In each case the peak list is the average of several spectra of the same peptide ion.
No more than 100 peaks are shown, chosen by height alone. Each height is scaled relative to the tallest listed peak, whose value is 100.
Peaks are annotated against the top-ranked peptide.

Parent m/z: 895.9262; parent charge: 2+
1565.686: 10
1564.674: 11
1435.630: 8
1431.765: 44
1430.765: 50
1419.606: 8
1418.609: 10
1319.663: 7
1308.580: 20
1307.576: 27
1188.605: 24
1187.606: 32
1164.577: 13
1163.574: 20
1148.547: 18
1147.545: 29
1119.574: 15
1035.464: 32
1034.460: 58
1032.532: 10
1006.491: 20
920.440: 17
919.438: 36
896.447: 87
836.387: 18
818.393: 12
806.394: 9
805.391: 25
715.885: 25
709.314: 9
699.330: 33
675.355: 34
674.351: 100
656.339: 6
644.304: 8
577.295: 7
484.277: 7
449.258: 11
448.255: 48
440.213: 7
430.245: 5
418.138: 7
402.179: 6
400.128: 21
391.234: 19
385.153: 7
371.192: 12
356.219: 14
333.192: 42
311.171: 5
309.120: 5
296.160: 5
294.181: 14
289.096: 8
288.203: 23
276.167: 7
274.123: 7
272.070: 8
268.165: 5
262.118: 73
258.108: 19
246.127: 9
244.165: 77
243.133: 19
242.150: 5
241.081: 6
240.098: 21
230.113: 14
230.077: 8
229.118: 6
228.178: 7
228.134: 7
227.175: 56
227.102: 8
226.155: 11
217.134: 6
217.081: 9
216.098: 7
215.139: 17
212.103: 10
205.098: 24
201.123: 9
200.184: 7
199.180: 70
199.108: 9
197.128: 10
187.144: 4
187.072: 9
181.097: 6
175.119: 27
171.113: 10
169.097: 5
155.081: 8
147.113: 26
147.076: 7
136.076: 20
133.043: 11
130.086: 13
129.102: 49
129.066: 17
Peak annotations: y1 +K 147.113, y2 +F 294.181, y3 +P 391.234, y4 +G 448.255, y5 +E 577.295, y6 +P 674.351, y7 +M 805.391, y8 +N 919.438, y9 +N(+0.98) 1034.460, y10 +L 1147.545, y11 +C(+57.02) 1307.576, y12 +Q 1435.630, y13 +E 1564.674, b2 +IL 227.175, b3 +E 356.219, b4 +Q 484.277, b5 +C(+57.02) 644.304, y1-H2O 129.102, y1-NH3 130.086, y2-H2O 276.167, y4-H2O 430.245, y6-H2O 656.339, y12-NH3 1418.609, y12-H2O^2 709.314, a2 199.180, int. LEQ 371.192, int. EQC(+57.02)-H2O 400.128, int. QC(+57.02)L 402.179, int. EQC(+57.02) 418.138, Imm-C(cam) 133.043, a2 iso1 200.184, b2 iso1 228.178, y4 iso1 449.258, y6 iso1 675.355, y7 iso1 806.394, y8 iso1 920.440, y9 iso1 1035.464, y10 iso1 1148.547, y11 iso1 1308.580, y12-NH3 iso1 1419.606, y13 iso1 1565.686
Best candidate: ILEQC(+57.02)LN(+0.98)NMPEGPFK (0.95)
Elemental formula: C78H123N19O25S2; Matched intensity: 47%; Bond coverage: 13 of 14; Species: Escherichia coli

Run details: The sample was prepared from Escherichia coli. MS2 fragmentation method: HCD.